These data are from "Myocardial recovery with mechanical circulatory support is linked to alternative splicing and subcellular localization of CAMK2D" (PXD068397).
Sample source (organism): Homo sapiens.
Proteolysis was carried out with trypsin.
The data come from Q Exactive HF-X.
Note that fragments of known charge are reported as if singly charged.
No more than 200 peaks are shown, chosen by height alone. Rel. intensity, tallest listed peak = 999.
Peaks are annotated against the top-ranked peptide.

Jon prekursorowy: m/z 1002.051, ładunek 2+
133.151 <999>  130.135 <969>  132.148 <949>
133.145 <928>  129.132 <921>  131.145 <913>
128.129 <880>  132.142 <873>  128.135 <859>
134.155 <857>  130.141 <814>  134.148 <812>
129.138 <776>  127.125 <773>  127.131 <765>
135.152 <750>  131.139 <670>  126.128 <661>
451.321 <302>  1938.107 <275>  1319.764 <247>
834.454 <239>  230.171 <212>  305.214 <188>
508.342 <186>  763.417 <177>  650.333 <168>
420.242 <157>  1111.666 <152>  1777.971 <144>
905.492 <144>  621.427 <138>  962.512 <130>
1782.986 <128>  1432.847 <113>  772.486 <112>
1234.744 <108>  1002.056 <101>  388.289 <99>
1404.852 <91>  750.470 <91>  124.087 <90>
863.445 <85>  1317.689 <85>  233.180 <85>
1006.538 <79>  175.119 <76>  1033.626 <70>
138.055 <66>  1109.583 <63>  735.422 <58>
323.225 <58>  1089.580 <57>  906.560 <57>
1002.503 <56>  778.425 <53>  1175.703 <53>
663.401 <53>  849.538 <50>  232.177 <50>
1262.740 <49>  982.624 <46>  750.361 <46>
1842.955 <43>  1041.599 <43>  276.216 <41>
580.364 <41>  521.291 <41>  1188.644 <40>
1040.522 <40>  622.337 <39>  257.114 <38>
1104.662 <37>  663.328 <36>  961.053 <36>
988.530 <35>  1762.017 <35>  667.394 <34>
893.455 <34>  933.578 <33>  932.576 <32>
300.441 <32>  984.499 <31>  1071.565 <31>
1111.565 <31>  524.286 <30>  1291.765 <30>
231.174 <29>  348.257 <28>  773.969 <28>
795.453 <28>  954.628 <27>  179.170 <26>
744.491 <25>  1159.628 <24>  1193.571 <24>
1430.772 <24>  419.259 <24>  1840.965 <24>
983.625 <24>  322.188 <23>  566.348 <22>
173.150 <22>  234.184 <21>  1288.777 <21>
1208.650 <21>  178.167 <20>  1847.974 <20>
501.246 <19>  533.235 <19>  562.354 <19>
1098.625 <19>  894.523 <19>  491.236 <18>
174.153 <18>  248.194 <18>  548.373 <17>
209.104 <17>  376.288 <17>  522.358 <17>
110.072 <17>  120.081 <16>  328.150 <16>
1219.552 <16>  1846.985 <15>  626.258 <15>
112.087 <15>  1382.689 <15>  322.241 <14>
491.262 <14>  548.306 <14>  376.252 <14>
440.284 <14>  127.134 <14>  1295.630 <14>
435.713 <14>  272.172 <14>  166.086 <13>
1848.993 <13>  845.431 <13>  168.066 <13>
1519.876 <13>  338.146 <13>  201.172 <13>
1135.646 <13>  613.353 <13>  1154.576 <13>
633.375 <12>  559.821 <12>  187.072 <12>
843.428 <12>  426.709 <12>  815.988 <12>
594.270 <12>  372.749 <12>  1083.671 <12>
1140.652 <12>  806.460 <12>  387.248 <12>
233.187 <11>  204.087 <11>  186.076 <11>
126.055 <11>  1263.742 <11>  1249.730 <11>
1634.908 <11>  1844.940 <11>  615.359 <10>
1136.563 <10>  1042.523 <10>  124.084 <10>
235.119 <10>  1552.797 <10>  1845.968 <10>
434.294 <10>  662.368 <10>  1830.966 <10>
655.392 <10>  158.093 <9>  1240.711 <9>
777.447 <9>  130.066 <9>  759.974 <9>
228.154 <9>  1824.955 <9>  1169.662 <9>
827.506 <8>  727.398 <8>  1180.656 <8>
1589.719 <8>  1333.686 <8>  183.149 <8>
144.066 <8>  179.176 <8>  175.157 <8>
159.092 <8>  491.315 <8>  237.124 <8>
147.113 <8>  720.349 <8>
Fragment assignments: [(451.32, "y1 +K[TMTpro]"), (566.35, "y2 +D"), (667.39, "y3 +T"), (795.45, "y4 +Q"), (894.52, "y5 +V"), (1041.60, "y6 +F"), (1140.65, "y7 +V"), (419.26, "b1 +[TMTpro]-N"), (548.31, "b2 +E"), (663.33, "b3 +D"), (750.36, "b4 +S"), (863.45, "b5 +L"), (962.51, "b6 +V"), (1109.58, "b7 +F"), (1208.65, "b8 +V"), (1552.80, "b11 +QTD"), (434.29, "y1-17"), (777.45, "y4-18"), (778.43, "y4-17"), (845.43, "b5-18"), (1180.66, "a8"), (1002.06, "precursor^2"), (120.08, "Imm-F"), (305.21, "tag ion"), (126.13, "tag reporter"), (127.13, "tag reporter"), (127.13, "tag reporter"), (127.13, "tag reporter"), (128.13, "tag reporter"), (128.14, "tag reporter"), (129.13, "tag reporter"), (129.14, "tag reporter"), (130.14, "tag reporter"), (130.14, "tag reporter"), (131.14, "tag reporter"), (131.15, "tag reporter"), (132.14, "tag reporter"), (132.15, "tag reporter"), (133.15, "tag reporter"), (133.15, "tag reporter"), (134.15, "tag reporter"), (134.16, "tag reporter"), (135.15, "tag reporter")]
Match: [TMTpro]-NEDSLVFVQTDK[TMTpro]
Chance of being right: 90%
Elemental formula: C76[13C]14H145N17[15N]4O29
Share of listed intensity explained: 72%
Backbone bonds with an ion: 11 of 11
Protein match: Alpha-2-macroglobulin (A2M, P01023)
Protein positions: 124-135
Organism: Homo sapiens
Order not shown by the fragments: none